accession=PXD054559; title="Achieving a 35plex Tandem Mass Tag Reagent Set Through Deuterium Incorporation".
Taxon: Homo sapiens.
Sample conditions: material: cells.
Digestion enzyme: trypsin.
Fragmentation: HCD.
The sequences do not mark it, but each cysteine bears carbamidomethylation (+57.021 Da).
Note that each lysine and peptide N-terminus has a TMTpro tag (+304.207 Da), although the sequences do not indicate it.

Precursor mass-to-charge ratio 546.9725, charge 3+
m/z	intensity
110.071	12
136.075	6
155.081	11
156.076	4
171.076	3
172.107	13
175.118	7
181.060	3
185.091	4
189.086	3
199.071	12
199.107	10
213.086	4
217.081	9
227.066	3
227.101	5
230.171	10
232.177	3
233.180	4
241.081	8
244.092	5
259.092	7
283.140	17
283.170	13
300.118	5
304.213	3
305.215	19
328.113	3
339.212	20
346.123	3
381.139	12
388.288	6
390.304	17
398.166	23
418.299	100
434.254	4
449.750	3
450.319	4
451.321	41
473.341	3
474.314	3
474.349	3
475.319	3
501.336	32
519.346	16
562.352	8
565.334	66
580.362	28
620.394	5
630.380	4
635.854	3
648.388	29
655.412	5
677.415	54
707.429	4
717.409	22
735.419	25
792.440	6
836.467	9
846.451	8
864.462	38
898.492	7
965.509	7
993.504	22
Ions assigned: 155.081: int. PG; 185.091: int. DP-CO; 199.107: int. PE-CO; 213.086: int. DP; 227.101: int. PE; 244.092: int. QD; 283.140: int. PGQ; 305.215: cleaved tag; 339.212: y3^2; 390.304: a1; 398.166: int. PGQD; 418.299: b1; 451.321: y1; 501.336: b2-CH4SO; 562.352: y2-H2O; 565.334: b2; 580.362: y2; 655.412: b4-CH4SO; 677.415: y3; 792.440: y4; 898.492: b6-CH4SO
Interpretation: LM[Oxidation]PGQDPEK (confident)
Modified residues: oxidation on M2; Calculated mass: 1637.8944 Da; Precursor error: +0.8 ppm; Backbone bonds with an ion: 6 of 8; Source protein: Peptidyl-prolyl cis-trans isomerase FKBP10 (FKBP10, Q96AY3); Organism: Homo sapiens; Measured neutral mass: 1637.896 Da; Order not fixed by the main ion series: P3-Q5